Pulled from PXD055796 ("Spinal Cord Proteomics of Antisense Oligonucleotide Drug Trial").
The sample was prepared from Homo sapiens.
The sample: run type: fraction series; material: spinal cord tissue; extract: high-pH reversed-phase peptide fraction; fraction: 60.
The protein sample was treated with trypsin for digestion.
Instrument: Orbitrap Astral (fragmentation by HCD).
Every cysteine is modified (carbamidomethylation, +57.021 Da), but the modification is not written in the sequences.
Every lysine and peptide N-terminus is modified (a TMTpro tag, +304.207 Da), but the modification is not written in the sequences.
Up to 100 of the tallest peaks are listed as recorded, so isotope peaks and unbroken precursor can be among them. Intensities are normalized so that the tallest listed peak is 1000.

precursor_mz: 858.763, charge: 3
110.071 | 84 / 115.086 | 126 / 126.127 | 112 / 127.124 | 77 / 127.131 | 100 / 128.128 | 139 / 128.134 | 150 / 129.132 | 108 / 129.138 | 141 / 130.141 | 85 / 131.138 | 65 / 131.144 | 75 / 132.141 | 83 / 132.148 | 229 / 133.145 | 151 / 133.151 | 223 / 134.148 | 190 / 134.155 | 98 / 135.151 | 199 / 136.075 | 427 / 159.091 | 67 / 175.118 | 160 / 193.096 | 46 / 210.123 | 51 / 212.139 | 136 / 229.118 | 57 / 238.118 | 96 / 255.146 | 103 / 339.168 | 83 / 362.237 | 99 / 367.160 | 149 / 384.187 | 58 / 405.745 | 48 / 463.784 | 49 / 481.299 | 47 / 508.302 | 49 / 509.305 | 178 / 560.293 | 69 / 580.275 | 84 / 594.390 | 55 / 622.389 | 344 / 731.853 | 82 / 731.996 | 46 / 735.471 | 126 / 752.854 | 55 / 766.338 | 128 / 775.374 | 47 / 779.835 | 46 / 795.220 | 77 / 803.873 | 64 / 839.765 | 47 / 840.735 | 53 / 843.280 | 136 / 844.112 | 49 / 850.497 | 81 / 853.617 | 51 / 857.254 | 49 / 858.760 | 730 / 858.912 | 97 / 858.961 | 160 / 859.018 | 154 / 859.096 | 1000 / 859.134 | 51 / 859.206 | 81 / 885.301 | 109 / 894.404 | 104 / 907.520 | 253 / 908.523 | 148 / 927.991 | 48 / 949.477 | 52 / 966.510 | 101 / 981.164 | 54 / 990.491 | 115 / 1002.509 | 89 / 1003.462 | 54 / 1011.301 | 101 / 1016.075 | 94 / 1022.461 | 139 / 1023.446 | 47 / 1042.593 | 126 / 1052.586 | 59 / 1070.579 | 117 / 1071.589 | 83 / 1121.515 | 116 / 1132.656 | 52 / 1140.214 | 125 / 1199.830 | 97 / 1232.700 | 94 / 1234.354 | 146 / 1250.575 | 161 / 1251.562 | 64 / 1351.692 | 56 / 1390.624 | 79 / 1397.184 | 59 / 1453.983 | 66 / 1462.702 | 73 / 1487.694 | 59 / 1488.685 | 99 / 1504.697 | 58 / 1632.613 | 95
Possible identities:
* GFLIDGYPR(cit)EVQQGEEFER - probable
Mods: citrullination on R9
Molecular formula: C109[13C]7H173N27[15N]2O37
Calculated monoisotopic mass: 2573.2723 Da
Explained intensity: 54%
Bond coverage: 14 of 18
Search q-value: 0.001
Source protein: Adenylate kinase isoenzyme 1 (AK1, P00568)
Protein's organism: Homo sapiens
Marked peaks: 175.118 -> y1, 580.275 -> y4, 766.338 -> y6, 894.404 -> y7, 1022.461 -> y8, 1121.515 -> y9, 1250.575 -> y10, 1504.697 -> y12, 752.854 -> y12++, 362.237 -> b1, 509.305 -> b2, 622.389 -> b3, 735.471 -> b4, 850.497 -> b5, 907.520 -> b6, 1070.579 -> b7, 1390.624 -> y11-NH3, 1487.694 -> y12-NH3, 1052.586 -> b7-H2O, 594.390 -> a3, 1042.593 -> a7, 858.760 -> prec+++, 384.187 -> int PR(cit)E, 136.075 -> Imm-Y, 126.127 -> reporter, 127.124 -> reporter, 127.131 -> reporter, 128.128 -> reporter, 128.134 -> reporter, 129.132 -> reporter, 129.138 -> reporter, 130.141 -> reporter, 131.138 -> reporter, 131.144 -> reporter, 132.141 -> reporter, 132.148 -> reporter, 133.145 -> reporter, 133.151 -> reporter, 134.148 -> reporter, 134.155 -> reporter, 135.151 -> reporter, 908.523 -> b6 13C, 1071.589 -> b7 13C, 1488.685 -> y12-NH3 13C